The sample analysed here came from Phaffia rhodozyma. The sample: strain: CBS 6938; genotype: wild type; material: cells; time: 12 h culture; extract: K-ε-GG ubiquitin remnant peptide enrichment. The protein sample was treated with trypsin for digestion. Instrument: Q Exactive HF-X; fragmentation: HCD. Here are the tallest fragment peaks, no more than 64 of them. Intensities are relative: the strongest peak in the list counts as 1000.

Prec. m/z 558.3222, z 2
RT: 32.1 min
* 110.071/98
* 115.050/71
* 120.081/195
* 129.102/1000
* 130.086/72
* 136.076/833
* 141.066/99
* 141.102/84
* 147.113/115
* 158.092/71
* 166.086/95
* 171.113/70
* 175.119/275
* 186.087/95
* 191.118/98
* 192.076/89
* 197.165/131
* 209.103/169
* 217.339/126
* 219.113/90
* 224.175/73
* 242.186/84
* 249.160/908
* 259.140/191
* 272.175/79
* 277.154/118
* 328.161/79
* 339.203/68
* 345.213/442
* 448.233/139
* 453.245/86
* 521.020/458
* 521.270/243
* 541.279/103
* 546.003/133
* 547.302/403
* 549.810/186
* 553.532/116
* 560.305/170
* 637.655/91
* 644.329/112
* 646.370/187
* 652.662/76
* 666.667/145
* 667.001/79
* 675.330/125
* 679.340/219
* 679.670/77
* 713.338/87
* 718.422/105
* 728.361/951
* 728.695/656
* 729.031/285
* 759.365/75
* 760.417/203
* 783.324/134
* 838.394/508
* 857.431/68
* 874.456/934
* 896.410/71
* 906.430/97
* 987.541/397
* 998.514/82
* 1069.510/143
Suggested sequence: KINNVVLC(+57.02)R
Confidence: 0.99
Molecular formula: C47H86N16O13S | Theoretical neutral mass: 1114.6281 Da | Matched intensity: 23% | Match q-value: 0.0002 | Protein: 2-oxoglutarate dehydrogenase, mitochondrial (A0A0F7SJU1) | Position in protein: 909-917 | Taxon: Phaffia rhodozyma | Order taken from the database: L7-C8
Peak labels: 175.119 y1 +R | 448.233 y3 +LC(+57.02) | 547.302 y4 +V | 646.370 y5 +V | 760.417 y6 +N | 874.456 y7 +N | 987.541 y8 +I | 242.186 b2 +KI | 158.092 y1-NH3 | 857.431 y7-NH3 | 224.175 b2-H2O | 339.203 b3-NH3 | 453.245 b4-NH3 | 549.810 precursor-NH3++ | 328.161 int(NNV)